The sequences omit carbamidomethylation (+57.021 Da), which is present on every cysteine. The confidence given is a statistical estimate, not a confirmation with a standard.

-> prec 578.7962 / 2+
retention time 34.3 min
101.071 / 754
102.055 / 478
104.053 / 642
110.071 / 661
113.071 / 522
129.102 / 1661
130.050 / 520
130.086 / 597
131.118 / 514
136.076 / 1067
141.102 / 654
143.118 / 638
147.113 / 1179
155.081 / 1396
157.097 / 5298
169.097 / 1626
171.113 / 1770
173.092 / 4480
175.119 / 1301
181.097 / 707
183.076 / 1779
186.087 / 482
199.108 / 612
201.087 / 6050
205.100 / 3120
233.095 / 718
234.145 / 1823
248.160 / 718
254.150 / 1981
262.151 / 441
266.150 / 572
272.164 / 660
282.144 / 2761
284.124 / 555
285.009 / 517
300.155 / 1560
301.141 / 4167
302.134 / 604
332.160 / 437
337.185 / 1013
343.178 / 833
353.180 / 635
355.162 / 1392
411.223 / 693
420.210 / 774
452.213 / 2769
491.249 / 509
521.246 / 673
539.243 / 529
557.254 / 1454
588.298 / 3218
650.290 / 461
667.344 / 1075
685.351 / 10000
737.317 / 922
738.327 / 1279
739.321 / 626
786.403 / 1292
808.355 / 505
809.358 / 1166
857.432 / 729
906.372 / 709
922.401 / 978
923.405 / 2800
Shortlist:
1. EAVATPPAADSK - 0.99
Formula: C49H81N13O19
Theoretical neutral mass: 1155.5772 Da
Cleavages seen: 9 of 11
Observed mass: 1155.578 Da
Annotation:
101.071 / 754 = ?
102.055 / 478 = a1
104.053 / 642 = ?
110.071 / 661 = ?
113.071 / 522 = ?
129.102 / 1661 = y1-18
130.050 / 520 = ?
130.086 / 597 = y1-17
131.118 / 514 = ?
136.076 / 1067 = ?
141.102 / 654 = int(PA-28)
143.118 / 638 = int(AV-28)
147.113 / 1179 = y1
155.081 / 1396 = ?
157.097 / 5298 = ?
169.097 / 1626 = int(PA)
171.113 / 1770 = int(AV)
173.092 / 4480 = a2
175.119 / 1301 = ?
181.097 / 707 = int(TP-18)
183.076 / 1779 = b2-18
186.087 / 482 = ?
199.108 / 612 = int(TP)
201.087 / 6050 = b2
205.100 / 3120 = ?
233.095 / 718 = ?
234.145 / 1823 = y2
248.160 / 718 = ?
254.150 / 1981 = ?
262.151 / 441 = ?
266.150 / 572 = int(PPA)
272.164 / 660 = a3
282.144 / 2761 = b3-18
284.124 / 555 = ?
285.009 / 517 = ?
300.155 / 1560 = b3
301.141 / 4167 = ?
302.134 / 604 = ?
332.160 / 437 = ?
337.185 / 1013 = int(PPAA)
343.178 / 833 = y7^2+
353.180 / 635 = b4-18
355.162 / 1392 = int(PAAD)
411.223 / 693 = ?
420.210 / 774 = y4
452.213 / 2769 = int(PPAAD)
491.249 / 509 = y5
521.246 / 673 = ?
539.243 / 529 = int(PPAADS)
557.254 / 1454 = ?
588.298 / 3218 = y6
650.290 / 461 = ?
667.344 / 1075 = y7-18
685.351 / 10000 = y7
737.317 / 922 = ?
738.327 / 1279 = ?
739.321 / 626 = ?
786.403 / 1292 = y8
808.355 / 505 = ?
809.358 / 1166 = ?
857.432 / 729 = y9
906.372 / 709 = ?
922.401 / 978 = ?
923.405 / 2800 = ?

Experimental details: Sample origin: Arabidopsis thaliana. Conditions of this sample: genotype: FER-GFP transgenic; treatment: FER-GFP pull-down. Proteins were proteolysed with trypsin. Precursors were fragmented using HCD; instrument: Q Exactive Plus.